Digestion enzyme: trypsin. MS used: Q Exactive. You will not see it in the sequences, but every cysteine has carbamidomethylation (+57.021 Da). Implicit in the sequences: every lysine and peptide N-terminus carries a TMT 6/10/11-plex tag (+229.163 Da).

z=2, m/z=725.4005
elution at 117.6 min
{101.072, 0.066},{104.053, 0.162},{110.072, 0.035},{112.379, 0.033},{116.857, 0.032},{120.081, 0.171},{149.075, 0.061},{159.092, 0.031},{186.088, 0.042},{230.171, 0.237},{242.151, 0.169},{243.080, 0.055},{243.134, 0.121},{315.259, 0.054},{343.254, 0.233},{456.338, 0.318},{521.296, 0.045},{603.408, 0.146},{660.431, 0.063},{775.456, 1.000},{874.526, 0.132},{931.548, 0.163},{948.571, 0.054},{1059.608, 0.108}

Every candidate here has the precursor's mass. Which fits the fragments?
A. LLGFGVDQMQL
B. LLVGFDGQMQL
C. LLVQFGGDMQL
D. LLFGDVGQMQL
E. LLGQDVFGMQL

Answer: D

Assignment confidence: 99%
Annotation:
- 343.25: b1 +L
- 456.34: b2 +L
- 603.41: b3 +F
- 660.43: b4 +G
- 775.46: b5 +D
- 874.53: b6 +V
- 931.55: b7 +G
- 1059.61: b8 +Q
- 242.15: y2-H2O
- 243.13: y2-NH3
- 315.26: a1
- 186.09: int. GQ
- 101.07: immonium Q
- 104.05: immonium M
- 120.08: immonium F
- 230.17: cleaved tag